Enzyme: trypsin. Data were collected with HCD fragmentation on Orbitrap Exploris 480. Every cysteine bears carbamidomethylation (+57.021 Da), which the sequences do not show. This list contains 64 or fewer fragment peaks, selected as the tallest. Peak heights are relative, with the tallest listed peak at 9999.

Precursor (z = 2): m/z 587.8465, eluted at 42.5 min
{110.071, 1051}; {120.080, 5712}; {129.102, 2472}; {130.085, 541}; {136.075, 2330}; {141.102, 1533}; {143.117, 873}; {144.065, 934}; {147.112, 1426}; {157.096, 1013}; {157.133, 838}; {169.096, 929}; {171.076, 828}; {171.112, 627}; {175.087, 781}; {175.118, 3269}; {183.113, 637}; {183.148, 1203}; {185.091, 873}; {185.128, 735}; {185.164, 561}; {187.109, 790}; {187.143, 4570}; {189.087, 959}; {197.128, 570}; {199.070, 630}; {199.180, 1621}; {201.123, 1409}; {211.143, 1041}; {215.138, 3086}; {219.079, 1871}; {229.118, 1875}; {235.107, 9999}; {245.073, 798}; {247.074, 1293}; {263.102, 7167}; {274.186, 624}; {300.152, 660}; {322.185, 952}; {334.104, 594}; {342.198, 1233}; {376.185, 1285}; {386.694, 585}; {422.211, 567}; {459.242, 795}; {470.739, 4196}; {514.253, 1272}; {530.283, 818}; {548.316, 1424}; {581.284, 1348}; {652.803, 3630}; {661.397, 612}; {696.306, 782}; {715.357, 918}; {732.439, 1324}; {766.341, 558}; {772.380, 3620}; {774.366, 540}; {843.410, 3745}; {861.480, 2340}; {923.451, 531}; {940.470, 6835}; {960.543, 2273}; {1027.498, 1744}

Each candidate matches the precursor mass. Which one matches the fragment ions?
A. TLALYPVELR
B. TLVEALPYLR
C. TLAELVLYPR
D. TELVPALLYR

Which one? B, TLVEALPYLR. Matches (b and y ions) = 3 for A, 7 for B, 4 for C and 2 for D.

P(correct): 0.99
Assigned peaks:
m/z 175.12: y1 +R
m/z 548.32: y4 +PYL
m/z 661.40: y5 +L
m/z 732.44: y6 +A
m/z 861.48: y7 +E
m/z 960.54: y8 +V
m/z 215.14: b2 +TL
m/z 197.13: b2-H2O
m/z 187.14: a2
m/z 136.08: immonium Y